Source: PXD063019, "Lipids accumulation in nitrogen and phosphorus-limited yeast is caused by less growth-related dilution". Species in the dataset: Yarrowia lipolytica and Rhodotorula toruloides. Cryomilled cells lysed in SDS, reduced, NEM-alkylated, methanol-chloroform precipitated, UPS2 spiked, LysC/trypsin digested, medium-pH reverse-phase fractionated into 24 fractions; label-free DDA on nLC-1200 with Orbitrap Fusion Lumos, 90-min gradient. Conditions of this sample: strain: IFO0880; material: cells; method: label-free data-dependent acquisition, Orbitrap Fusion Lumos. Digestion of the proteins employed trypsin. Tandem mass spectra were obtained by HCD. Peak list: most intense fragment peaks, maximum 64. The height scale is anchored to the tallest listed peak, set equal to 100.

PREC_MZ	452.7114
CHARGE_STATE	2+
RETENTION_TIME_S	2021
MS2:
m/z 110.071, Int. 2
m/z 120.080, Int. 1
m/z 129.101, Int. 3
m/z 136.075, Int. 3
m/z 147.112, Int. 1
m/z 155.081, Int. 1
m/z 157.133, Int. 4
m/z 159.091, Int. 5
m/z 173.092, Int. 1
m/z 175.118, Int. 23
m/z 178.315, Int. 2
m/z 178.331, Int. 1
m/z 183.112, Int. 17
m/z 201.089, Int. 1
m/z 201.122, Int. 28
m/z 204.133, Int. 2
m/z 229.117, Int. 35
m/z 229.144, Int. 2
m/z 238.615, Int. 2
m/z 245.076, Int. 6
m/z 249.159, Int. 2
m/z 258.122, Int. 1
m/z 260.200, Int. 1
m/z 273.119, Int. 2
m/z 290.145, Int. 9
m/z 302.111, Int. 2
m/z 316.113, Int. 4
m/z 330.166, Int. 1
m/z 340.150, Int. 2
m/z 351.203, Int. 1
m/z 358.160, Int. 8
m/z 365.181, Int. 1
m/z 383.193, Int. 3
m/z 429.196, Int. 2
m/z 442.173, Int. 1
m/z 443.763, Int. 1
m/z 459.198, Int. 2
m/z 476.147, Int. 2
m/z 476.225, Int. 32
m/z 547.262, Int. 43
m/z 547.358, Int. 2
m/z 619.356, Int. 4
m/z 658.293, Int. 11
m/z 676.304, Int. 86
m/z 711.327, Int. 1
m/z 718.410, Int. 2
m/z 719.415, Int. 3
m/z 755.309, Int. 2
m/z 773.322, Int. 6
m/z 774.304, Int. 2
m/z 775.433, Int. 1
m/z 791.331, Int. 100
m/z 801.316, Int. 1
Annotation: 175.118 y1 +R; 290.145 y2 +D; 476.225 y3 +W; 547.262 y4 +A; 676.304 y5 +E; 791.331 y6 +D; 229.117 b2 +LD; 358.160 b3 +E; 429.196 b4 +A; 273.119 y2-17; 459.198 y3-17; 658.293 y5-18; 773.322 y6-18; 774.304 y6-17; 340.150 b3-18; 201.122 a2; 330.166 a3; 173.092 internal-EA-28; 201.089 internal-EA; 245.076 internal-DE; 258.122 internal-AW; 302.111 internal-WD; 316.113 internal-DEA; 159.091 Imm-W
What it could be:
1) LDEAWDR, very high
Modified residues: none
Molecular formula: C39H57N11O14
Precursor error: -0.4 ppm
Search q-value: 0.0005
Observed mass: 903.408 Da
Residues the ladder does not order: none